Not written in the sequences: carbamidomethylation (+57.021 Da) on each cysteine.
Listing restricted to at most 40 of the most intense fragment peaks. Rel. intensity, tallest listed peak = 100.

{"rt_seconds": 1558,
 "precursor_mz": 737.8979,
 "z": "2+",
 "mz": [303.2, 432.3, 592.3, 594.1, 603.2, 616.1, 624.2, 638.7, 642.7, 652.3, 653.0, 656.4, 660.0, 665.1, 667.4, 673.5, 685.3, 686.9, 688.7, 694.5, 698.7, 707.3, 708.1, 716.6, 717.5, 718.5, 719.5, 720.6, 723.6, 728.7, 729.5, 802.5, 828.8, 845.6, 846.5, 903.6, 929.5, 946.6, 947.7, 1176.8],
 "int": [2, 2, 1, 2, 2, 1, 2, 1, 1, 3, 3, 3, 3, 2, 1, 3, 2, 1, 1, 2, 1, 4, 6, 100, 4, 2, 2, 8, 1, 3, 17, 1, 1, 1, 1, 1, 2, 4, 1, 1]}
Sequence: not identified
Measured neutral mass: 1473.781 Da

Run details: Sample origin: Bacillus subtilis subsp. subtilis str. 168. Protease for the digest: trypsin. Method used for fragmentation: CID. Expect fragment mass errors of up to 0.5 m/z.